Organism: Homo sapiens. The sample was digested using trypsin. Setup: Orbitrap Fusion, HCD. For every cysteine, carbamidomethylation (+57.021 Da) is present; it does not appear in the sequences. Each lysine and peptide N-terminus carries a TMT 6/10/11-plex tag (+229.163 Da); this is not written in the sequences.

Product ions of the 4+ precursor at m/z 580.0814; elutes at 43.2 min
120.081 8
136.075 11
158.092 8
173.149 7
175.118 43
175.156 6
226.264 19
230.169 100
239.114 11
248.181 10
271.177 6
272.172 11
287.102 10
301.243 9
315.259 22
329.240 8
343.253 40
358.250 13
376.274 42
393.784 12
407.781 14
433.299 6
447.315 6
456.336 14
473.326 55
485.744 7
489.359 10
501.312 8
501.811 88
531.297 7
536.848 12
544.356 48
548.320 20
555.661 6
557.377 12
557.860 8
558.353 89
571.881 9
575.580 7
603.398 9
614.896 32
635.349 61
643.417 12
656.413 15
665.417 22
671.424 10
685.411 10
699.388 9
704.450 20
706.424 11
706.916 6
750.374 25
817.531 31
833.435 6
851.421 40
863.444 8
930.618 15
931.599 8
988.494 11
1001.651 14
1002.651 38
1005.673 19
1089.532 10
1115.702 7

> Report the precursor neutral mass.
(m/z − 1.00728) × 4 = 2316.296 Da.

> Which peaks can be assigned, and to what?
175.118: y1, 548.320: y4, 635.349: y5, 750.374: y6, 851.421: y7, 988.494: y8, 1089.532: y9, 358.250: b2++, 407.781: b3++, 501.811: b5++, 1115.702: b6, 558.353: b6++, 614.896: b7++, 665.417: b8++, 158.092: y1-NH3, 271.177: y2-NH3, 531.297: y4-NH3, 485.744: y8-H2O++, 656.413: b8-H2O++, 575.580: precursor-H2O++++, 239.114: int(TH), 136.075: immonium Y, 230.169: tag ion

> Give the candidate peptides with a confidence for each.
KQVMGLITHTDSPYIR, probability 99%